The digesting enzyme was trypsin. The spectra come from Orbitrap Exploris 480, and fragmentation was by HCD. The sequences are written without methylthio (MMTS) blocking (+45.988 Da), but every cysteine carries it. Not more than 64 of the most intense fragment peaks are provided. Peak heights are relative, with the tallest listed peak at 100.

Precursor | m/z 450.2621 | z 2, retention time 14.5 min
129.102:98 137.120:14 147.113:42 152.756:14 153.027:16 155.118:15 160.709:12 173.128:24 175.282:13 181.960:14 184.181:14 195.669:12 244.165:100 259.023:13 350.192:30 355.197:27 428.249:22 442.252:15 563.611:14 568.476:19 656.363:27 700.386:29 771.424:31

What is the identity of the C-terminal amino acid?
K (lysine).

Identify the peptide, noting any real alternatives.
KAEVVEPK
Chance of being right: 99%

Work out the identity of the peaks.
{"y1": 147.11, "y2": 244.17, "y6": 700.39, "y7": 771.42, "b4": 428.25, "b6": 656.36, "y1-H2O": 129.10, "y3-H2O": 355.20}

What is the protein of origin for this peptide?
Uncharacterized protein (AXG93_48s1150, A0A176VVI4), residues 181 to 188; number of other genes with the same peptide: 1.

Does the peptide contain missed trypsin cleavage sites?
Missed cleavages: 1; C-terminal to K1.